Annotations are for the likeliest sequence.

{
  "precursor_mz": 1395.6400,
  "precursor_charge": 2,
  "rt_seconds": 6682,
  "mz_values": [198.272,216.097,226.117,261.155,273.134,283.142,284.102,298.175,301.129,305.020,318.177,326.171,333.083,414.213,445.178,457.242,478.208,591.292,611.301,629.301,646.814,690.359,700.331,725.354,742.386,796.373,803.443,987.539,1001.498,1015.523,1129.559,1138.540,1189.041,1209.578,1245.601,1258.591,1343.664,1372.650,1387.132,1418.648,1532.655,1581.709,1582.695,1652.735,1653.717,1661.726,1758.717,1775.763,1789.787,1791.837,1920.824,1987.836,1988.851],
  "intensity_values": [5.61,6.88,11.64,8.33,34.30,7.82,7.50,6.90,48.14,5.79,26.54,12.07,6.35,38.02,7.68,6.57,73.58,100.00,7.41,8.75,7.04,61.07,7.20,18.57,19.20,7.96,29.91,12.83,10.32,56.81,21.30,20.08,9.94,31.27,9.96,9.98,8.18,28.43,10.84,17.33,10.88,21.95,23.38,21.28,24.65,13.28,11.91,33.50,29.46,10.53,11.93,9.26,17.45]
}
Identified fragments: 261.16 [y2]; 318.18 [y3]; 478.21 [y4]; 591.29 [y5]; 690.36 [y6]; 803.44 [y7]; 1015.52 [y9]; 1129.56 [y10]; 1258.59 [y11]; 1418.65 [y12]; 1581.71 [y13]; 1652.74 [y14]; 1789.79 [y15]; 1920.82 [y16]; 1189.04 [y20^2+]; 1245.60 [y21^2+]; 301.13 [b2]; 414.21 [b3]; 629.30 [b5]; 742.39 [b6]; 1001.50 [b8]; 1138.54 [b9]; 1209.58 [b10]; 1372.65 [b11]; 1532.66 [b12]; 1661.73 [b13]; 1775.76 [b14]; 1987.84 [b16]; 284.10 [b2-NH3]; 611.30 [b5-H2O]; 725.35 [b6-NH3]; 1758.72 [b14-NH3]; 273.13 [a2]; 1387.13 [p-NH3^2+]; 216.10 [internal-SQ]; 326.17 [internal-PDI]; 457.24 [internal-SQLQ]; 1988.85 [b16 13C]
Call: NWISQLQMHAYC[Carbamidomethyl]ENPDIVLC[Carbamidomethyl]GNK [0.99]
Error: -2.5 ppm
Backbone bonds with an ion: 18 of 22
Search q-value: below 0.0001
Source protein: Ras-related protein Rab-27A (RAB27A, P51159)
Protein's organism: Homo sapiens
Precursor neutral mass: 2789.265 Da

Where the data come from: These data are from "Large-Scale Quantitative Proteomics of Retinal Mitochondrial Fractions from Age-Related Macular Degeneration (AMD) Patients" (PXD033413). The material is from Homo sapiens. Conditions of this sample: material: retinal pigment epithelium, organelle-enriched fraction; clinical group: early AMD (Minnesota Grading System stage 2). Proteins were digested with trypsin. The experiment used Orbitrap Fusion Lumos as its mass spectrometer.